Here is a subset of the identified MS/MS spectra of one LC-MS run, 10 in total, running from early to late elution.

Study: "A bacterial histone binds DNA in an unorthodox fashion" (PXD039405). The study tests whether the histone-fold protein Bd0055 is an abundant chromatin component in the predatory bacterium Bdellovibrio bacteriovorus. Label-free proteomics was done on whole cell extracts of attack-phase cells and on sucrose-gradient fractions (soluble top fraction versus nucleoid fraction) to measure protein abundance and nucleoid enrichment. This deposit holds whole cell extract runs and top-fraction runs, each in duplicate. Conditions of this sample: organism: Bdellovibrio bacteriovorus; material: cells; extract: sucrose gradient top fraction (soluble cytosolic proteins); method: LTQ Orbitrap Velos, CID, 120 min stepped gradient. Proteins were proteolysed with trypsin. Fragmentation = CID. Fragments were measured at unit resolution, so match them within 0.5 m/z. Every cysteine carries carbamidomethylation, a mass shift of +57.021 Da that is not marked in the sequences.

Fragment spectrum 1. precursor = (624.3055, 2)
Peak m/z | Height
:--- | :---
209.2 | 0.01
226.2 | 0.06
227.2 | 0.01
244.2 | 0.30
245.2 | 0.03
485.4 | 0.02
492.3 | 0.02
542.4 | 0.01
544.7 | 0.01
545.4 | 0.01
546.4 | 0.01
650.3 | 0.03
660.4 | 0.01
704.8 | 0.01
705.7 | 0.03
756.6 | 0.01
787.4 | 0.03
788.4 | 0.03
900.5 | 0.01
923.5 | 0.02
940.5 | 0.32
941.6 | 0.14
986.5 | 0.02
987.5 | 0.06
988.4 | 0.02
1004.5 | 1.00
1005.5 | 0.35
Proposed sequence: NREIM[Oxidation]GATDPK
Confidence in the match: strong
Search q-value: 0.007 | From protein: Nucleoside diphosphate kinase (ndk, Q6MGU4)
Assigned peaks:
244.2: y(2)
660.4: b(5)
1004.5: b(9)
226.2: y(2)-H2O
987.5: b(9)-NH3
485.4: a(4)
988.4: b(9)-NH3+i
1005.5: b(9)+i

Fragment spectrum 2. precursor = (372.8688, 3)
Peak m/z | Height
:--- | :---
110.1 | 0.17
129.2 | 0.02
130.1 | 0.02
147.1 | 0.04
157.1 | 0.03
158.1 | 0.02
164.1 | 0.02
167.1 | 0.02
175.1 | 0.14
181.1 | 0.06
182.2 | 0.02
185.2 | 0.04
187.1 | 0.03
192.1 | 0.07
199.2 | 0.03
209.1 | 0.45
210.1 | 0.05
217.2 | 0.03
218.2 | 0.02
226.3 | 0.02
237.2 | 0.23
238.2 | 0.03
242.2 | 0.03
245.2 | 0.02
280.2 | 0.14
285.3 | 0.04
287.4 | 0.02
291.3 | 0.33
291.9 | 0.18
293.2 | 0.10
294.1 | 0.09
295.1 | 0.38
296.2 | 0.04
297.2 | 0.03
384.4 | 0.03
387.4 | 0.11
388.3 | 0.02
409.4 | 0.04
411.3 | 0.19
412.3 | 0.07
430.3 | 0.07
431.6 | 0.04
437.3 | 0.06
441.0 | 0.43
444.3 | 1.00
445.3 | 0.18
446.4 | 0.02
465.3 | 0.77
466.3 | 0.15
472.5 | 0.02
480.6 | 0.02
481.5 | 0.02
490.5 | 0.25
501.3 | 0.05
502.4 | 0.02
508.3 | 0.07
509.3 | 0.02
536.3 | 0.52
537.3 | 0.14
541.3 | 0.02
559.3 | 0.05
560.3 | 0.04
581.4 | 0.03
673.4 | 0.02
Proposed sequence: HVLDAHAPTR
Confidence in the match: very strong
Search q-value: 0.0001 | From protein: DNA-binding response regulator (B9G79_02230, A0A1Z3N4R1)
Assigned peaks:
175.1: y(1)
444.3: y(4)
581.4: y(5)
291.3: y(5)^2
441.0: y(8)^2
490.5: y(9)^2
237.2: b(2)
465.3: b(4)
536.3: b(5)
673.4: b(6)
157.1: y(1)-H2O
209.1: a(2)
110.1: imm(H)
445.3: y(4)+i
466.3: b(4)+i
537.3: b(5)+i

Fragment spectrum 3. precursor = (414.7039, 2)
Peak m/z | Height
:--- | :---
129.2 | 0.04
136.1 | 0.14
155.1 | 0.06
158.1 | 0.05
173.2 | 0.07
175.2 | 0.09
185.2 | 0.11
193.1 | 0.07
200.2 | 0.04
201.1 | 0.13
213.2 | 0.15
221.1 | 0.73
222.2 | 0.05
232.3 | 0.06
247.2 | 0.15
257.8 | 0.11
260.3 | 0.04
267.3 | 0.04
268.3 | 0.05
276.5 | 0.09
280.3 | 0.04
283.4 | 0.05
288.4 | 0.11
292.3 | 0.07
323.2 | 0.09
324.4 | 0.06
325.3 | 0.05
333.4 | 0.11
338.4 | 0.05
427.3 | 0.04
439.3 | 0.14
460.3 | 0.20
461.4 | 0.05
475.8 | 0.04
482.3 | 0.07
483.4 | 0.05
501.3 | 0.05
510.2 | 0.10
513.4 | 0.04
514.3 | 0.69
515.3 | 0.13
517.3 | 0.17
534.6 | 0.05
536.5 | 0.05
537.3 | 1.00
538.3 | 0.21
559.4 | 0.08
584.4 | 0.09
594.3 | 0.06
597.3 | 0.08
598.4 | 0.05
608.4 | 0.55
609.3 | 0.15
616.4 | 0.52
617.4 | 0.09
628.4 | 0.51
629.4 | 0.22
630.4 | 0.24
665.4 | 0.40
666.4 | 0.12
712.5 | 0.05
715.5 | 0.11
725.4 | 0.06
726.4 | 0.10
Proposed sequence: YGAFASGR
Confidence in the match: very strong
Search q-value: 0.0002 | From protein: Uncharacterized protein (Bd0827, Q6MPM1)
Assigned peaks:
175.2: y(1)
232.3: y(2)
537.3: y(5)
608.4: y(6)
665.4: y(7)
333.4: y(7)^2
221.1: b(2)
292.3: b(3)
439.3: b(4)
510.2: b(5)
597.3: b(6)
158.1: y(1)-NH3
193.1: a(2)
482.3: a(5)
538.3: y(5)+i
609.3: y(6)+i
666.4: y(7)+i

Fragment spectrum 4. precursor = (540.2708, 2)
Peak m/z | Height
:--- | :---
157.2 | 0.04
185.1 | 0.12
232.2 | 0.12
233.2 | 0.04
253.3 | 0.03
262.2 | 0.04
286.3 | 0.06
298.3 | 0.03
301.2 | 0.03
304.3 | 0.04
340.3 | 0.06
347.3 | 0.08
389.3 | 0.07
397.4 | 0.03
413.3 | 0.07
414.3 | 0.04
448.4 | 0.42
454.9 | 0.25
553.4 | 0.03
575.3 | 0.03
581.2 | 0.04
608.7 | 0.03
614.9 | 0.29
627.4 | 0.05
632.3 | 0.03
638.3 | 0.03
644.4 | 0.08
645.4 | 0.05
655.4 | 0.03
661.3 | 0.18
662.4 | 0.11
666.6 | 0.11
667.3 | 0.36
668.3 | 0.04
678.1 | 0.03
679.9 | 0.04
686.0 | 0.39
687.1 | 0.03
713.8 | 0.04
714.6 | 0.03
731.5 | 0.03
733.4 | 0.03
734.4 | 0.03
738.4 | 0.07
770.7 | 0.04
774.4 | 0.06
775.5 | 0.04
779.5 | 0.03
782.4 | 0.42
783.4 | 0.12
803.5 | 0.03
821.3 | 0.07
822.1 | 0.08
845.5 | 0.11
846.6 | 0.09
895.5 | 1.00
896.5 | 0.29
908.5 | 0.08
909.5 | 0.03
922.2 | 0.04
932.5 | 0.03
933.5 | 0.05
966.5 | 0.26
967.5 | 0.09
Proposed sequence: IALDNQYDK
Confidence in the match: very strong
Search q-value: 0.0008 | From protein: o-succinylbenzoate synthase (menC, Q6MQC7)
Assigned peaks:
262.2: y(2)
553.4: y(4)
667.3: y(5)
782.4: y(6)
895.5: y(7)
448.4: y(7)^2
966.5: y(8)
185.1: b(2)
298.3: b(3)
413.3: b(4)
655.4: b(6)
933.5: b(8)
638.3: b(6)-NH3
157.2: a(2)
668.3: y(5)+i
783.4: y(6)+i
896.5: y(7)+i
967.5: y(8)+i

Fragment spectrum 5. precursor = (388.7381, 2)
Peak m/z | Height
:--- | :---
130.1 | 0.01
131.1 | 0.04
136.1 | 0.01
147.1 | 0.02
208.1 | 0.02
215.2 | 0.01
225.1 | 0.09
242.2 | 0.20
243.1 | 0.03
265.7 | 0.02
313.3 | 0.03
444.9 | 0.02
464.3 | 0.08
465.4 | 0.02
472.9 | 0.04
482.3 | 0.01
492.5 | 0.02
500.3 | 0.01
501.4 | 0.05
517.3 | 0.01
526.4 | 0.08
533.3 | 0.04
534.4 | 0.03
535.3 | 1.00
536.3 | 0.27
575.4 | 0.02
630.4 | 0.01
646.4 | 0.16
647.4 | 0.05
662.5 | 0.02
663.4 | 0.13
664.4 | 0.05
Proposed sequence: LQAFGLK
Confidence in the match: strong
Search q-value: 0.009 | From protein: Large ribosomal subunit protein uL4 (rplD, P61061)
Assigned peaks:
147.1: y(1)
464.3: y(4)
535.3: y(5)
663.4: y(6)
242.2: b(2)
313.3: b(3)
630.4: b(6)
646.4: y(6)-NH3
225.1: b(2)-NH3
500.3: b(5)-NH3
465.4: y(4)+i
536.3: y(5)+i
647.4: y(6)-NH3+i
664.4: y(6)+i

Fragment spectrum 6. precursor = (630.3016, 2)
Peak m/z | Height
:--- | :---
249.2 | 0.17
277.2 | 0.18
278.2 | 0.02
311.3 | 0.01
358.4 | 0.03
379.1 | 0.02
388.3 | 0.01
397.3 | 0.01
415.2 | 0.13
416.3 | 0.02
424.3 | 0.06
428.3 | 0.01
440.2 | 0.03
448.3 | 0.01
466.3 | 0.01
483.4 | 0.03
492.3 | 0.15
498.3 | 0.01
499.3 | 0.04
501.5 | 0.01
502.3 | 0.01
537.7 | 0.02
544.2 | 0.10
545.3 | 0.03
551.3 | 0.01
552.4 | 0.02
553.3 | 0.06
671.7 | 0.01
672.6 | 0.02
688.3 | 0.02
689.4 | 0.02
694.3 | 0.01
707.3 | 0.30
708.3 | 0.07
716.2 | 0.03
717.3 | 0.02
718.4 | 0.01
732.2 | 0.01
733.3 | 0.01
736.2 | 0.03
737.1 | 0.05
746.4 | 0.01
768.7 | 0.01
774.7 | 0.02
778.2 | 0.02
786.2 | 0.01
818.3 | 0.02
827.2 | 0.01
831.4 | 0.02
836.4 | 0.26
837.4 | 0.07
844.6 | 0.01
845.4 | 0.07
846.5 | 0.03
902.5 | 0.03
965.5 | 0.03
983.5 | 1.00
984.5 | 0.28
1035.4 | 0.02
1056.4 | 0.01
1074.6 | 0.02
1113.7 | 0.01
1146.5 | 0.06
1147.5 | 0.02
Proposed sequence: IYFEYEGPGGK
Confidence in the match: very strong
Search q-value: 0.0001 | From protein: Uncharacterized protein (B9G79_08630, A0A1Z3N860)
Assigned peaks:
358.4: y(4)
415.2: y(5)
544.2: y(6)
707.3: y(7)
836.4: y(8)
983.5: y(9)
492.3: y(9)^2
1146.5: y(10)
277.2: b(2)
424.3: b(3)
553.3: b(4)
716.2: b(5)
845.4: b(6)
902.5: b(7)
965.5: y(9)-H2O
483.4: y(9)-H2O^2
249.2: a(2)
416.3: y(5)+i
545.3: y(6)+i
708.3: y(7)+i
837.4: y(8)+i
846.5: b(6)+i
984.5: y(9)+i
1147.5: y(10)+i

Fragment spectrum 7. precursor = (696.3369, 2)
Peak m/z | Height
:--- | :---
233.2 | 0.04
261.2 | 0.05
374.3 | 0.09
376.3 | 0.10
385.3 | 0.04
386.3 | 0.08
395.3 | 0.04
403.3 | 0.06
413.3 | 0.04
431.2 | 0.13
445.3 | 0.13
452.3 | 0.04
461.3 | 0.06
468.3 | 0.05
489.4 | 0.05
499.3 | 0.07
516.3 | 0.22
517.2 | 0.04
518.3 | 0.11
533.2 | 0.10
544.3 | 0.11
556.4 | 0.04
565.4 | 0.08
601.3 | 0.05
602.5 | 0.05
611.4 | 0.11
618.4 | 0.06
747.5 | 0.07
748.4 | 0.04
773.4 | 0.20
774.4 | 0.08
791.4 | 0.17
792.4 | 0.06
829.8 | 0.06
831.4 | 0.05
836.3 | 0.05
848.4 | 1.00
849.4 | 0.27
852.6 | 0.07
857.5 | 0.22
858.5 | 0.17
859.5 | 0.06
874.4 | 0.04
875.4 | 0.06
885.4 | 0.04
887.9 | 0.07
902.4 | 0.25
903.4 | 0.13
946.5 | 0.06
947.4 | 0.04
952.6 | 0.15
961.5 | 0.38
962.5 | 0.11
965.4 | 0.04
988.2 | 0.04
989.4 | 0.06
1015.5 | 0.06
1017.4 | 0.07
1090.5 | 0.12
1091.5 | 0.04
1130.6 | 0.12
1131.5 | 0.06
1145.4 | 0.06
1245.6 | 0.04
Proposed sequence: LGMELGLCDQQK
Confidence in the match: very strong
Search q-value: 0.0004 | From protein: Mannose-6-phosphate isomerase (manA, Q6MJ64)
Assigned peaks:
518.3: y(4)
791.4: y(6)
848.4: y(7)
961.5: y(8)
1090.5: y(9)
611.4: y(10)^2
431.2: b(4)
544.3: b(5)
601.3: b(6)
874.4: b(8)
989.4: b(9)
1245.6: b(11)
385.3: y(3)-H2O
386.3: y(3)-NH3
773.4: y(6)-H2O
831.4: y(7)-NH3
413.3: b(4)-H2O
516.3: a(5)
774.4: y(6)-H2O+i
792.4: y(6)+i
849.4: y(7)+i
962.5: y(8)+i
1091.5: y(9)+i

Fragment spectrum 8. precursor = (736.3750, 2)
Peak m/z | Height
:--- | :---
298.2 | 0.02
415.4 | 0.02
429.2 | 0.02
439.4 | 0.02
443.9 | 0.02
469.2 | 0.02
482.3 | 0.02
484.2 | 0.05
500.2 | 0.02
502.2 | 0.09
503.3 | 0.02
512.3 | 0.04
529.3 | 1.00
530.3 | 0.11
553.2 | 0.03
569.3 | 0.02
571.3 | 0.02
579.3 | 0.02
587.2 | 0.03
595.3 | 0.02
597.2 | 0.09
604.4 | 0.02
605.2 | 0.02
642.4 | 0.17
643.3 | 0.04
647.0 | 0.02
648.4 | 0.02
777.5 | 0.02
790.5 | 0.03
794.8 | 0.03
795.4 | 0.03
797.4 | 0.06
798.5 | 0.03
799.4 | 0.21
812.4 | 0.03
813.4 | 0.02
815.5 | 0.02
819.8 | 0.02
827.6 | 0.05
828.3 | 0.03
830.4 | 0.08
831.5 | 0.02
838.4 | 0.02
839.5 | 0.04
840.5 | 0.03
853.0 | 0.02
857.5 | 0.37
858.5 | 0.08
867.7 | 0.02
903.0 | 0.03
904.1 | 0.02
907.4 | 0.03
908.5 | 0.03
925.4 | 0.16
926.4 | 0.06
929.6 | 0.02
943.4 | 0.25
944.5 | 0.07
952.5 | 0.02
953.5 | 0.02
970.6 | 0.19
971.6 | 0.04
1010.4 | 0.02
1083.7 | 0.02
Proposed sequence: ADDSLIQSLPQER
Confidence in the match: very strong
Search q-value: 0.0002 | From protein: ABC transporter (B9G79_08140, A0A1Z3N7T1)
Assigned peaks:
529.3: y(4)
642.4: y(5)
857.5: y(7)
429.2: y(7)^2
970.6: y(8)
502.2: b(5)
830.4: b(8)
943.4: b(9)
512.3: y(4)-NH3
839.5: y(7)-H2O
484.2: b(5)-H2O
597.2: b(6)-H2O
812.4: b(8)-H2O
925.4: b(9)-H2O
503.3: b(5)+i
530.3: y(4)+i
831.5: b(8)+i
858.5: y(7)+i
944.5: b(9)+i
971.6: y(8)+i

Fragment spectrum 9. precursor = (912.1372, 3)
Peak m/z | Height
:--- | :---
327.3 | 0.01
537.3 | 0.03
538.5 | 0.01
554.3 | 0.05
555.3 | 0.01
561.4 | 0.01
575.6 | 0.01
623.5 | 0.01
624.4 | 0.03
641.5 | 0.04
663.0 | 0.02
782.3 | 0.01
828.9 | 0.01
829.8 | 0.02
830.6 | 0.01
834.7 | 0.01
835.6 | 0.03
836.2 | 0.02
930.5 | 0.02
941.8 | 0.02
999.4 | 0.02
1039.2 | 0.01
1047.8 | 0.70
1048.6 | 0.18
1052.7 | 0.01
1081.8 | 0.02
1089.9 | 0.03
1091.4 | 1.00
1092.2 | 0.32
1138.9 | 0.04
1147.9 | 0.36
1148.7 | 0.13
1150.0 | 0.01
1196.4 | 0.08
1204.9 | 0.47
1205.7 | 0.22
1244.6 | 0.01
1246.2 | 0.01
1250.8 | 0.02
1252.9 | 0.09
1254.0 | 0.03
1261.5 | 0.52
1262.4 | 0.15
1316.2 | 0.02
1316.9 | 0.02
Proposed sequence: NVLNLSPDTTIEITQYQNDAATGKK
Confidence in the match: strong
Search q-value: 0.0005 | From protein: FecR protein domain-containing protein (B9G79_06095, A0A1Z3N6U7)
Assigned peaks:
663.0: y(12)^2
941.8: y(17)^2
1047.8: y(19)^2
1091.4: y(20)^2
1147.9: y(21)^2
1204.9: y(22)^2
1261.5: y(23)^2
554.3: b(5)
641.5: b(6)
1196.4: y(22)-NH3^2
537.3: b(5)-NH3
624.4: b(6)-NH3
538.5: b(5)-NH3+i
555.3: b(5)+i

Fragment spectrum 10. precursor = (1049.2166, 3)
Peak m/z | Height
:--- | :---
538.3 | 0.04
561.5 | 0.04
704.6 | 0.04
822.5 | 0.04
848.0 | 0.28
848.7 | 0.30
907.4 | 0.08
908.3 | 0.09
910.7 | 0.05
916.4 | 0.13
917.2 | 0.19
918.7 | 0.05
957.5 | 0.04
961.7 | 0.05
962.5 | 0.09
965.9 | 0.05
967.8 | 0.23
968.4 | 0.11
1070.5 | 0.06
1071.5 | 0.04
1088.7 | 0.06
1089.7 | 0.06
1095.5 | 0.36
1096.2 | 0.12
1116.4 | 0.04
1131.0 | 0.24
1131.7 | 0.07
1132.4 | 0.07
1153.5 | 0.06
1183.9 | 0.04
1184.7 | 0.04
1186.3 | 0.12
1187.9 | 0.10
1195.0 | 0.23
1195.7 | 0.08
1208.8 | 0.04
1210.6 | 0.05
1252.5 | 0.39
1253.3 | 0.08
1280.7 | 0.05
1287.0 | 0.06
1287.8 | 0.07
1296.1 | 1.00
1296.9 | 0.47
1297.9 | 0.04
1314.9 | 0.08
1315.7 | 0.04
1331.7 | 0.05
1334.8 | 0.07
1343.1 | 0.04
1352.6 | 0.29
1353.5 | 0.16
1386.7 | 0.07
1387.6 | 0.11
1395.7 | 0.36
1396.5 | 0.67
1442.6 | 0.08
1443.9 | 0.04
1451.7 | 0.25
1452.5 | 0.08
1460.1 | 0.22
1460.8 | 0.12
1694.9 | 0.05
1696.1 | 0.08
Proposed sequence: NLQSLSDQALIMHPGPINQGIELDSDVLK
Confidence in the match: very strong
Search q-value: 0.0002 | From protein: Aspartate carbamoyltransferase (pyrB, Q6MPJ8)
Assigned peaks:
561.5: y(5)
1088.7: y(10)
1694.9: y(16)
848.0: y(16)^2
916.4: y(17)^2
1095.5: y(20)^2
1131.0: y(21)^2
1195.0: y(22)^2
1252.5: y(23)^2
1296.1: y(24)^2
1352.6: y(25)^2
1395.7: y(26)^2
1460.1: y(27)^2
957.5: b(9)
1070.5: b(10)
1314.9: b(12)
1451.7: b(13)
538.3: b(5)-H2O
908.3: b(17)^2 or y(17)-NH3^2
1315.7: b(12)+i